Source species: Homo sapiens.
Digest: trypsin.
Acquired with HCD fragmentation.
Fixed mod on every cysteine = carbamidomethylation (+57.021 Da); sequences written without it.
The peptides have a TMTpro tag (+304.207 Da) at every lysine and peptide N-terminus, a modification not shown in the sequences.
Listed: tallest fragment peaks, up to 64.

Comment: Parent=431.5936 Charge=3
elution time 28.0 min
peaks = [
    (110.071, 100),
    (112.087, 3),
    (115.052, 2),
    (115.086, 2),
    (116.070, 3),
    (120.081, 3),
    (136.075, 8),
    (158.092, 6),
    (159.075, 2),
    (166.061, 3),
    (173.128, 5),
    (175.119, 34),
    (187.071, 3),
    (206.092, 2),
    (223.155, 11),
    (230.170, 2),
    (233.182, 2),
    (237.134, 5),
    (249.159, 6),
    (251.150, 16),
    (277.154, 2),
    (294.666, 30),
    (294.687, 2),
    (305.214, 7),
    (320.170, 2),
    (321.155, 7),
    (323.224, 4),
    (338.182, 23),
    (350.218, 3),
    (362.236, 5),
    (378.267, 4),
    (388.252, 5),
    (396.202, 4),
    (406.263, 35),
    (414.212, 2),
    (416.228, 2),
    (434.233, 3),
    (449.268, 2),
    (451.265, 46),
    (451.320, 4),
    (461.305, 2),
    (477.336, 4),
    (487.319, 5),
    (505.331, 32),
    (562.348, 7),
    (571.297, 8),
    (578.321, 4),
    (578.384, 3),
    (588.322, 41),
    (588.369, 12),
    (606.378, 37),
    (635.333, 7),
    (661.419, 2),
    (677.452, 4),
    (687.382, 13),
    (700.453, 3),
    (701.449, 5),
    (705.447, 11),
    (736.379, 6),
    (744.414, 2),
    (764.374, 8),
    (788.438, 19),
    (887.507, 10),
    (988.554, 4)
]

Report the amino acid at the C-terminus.
Residue: arginine (R).

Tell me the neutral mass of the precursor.
By the relation M = (m/z − 1.00728) × 3, M is 1291.759 Da.

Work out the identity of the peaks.
110.071 imm H | 112.087 imm R-NH3 | 136.075 imm Y | 158.092 y1-NH3+ | 175.119 y1+ | 223.155 internal HL-CO | 237.134 internal VH | 249.159 internal LY-CO | 251.150 internal HL | 277.154 internal LY | 294.666 y4++ | 305.214 tag ion | 320.170 y2-H2O+ | 321.155 y2-NH3+ | 338.182 y2+ | 350.218 internal VHL | 378.267 a1+ | 406.263 b1+ | 414.212 internal HLY | 451.265 y3+ | 477.336 a2+ | 487.319 b2-H2O+ | 505.331 b2+ | 571.297 y4-NH3+ | 578.384 a3+ | 588.322 y4+ | 588.369 b3-H2O+ | 606.378 b3+ | 677.452 a4+ | 705.447 b4+ | 788.438 y6+ | 887.507 y7+

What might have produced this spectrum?
TVTVHLYR
Match confidence: very high, 99%

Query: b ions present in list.
b1, b2, b3 and b4.

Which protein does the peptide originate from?
Disabled homolog 2-interacting protein (DAB2IP, Q5VWQ8), residues 270 to 277.

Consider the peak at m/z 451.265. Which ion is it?
m/z 451.265: y3+, the last 3 residues (LYR), charge 1+.

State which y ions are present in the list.
y1, y2, y3, y4, y6 and y7.